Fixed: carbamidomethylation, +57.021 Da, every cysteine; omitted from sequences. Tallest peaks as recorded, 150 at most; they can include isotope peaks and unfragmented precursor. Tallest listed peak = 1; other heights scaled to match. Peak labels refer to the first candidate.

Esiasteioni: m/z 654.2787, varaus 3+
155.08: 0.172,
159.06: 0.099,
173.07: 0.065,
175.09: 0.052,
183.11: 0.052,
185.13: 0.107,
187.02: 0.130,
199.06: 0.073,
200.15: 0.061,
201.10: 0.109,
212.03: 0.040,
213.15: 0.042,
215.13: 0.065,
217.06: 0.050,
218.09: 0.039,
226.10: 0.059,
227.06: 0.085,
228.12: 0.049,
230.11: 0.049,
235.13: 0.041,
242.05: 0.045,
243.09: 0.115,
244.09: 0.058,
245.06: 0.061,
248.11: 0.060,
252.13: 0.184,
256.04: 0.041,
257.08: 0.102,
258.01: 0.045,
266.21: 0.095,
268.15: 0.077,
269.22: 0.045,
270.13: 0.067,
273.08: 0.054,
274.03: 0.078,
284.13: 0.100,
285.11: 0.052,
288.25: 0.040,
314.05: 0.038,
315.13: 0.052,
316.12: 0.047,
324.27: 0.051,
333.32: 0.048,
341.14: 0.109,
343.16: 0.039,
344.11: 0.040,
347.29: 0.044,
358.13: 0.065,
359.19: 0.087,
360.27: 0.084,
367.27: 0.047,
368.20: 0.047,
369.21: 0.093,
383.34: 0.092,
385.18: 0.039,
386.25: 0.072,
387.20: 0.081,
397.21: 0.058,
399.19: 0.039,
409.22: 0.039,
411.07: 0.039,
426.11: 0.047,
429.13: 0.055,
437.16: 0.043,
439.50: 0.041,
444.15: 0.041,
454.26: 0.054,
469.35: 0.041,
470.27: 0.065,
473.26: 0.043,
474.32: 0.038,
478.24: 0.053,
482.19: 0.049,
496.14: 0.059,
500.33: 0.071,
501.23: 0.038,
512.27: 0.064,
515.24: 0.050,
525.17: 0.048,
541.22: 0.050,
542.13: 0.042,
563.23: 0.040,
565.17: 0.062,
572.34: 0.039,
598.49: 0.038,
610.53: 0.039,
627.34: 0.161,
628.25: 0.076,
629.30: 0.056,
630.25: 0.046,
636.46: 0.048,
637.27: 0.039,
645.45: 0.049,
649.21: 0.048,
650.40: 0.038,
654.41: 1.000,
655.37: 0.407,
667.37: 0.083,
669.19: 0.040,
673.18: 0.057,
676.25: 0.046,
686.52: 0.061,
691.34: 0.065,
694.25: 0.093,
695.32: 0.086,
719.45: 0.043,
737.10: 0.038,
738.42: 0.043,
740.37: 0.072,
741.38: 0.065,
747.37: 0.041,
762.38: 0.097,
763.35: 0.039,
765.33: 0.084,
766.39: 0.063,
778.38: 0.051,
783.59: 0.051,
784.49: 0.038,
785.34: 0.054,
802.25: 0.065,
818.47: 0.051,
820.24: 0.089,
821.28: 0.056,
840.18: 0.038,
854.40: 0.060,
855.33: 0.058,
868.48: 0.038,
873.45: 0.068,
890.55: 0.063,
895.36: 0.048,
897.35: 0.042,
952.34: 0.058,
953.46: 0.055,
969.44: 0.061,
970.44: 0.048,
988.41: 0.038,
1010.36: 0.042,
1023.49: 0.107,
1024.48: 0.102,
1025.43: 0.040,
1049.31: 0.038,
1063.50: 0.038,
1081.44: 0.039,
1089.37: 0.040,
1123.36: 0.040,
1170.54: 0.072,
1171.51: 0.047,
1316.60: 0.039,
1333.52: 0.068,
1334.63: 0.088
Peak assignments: 155.08 y1 | 284.13 y2 | 397.21 y3 | 512.27 y4 | 627.34 y5 | 740.37 y6 | 854.40 y7 | 969.44 y8 | 266.21 b2 | 367.27 b3 | 496.14 b4 | 1334.63 b11 | 478.24 b4-H2O | 765.33 b7-H3PO4 | 383.34 b7-H3PO4²⁺ | 628.25 y5 iso1 | 970.44 y8 iso1
Possible peptides:
* K(+8.01)ETES(+79.97)EAEDNLDDLEK(+8.01) 0.90
* K(+8.01)ET(+79.97)ESEAEDNLDDLEK(+8.01) 0.10
Localization is not certain.
Elemental formula: C63[13C]12H122N15[15N]4O39P
Theoretical neutral mass: 1959.8169 Da
Precursor mass error: -1.3 ppm
Matched intensity: 13%
Bonds covered: 11 of 15
Observed mass: 1959.814 Da

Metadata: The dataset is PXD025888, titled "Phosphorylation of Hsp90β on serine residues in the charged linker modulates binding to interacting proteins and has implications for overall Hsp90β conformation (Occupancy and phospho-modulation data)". The biological source of the sample is Homo sapiens. Spectra were acquired on Orbitrap Fusion. MS2 resolution: low (0.5 m/z tolerance).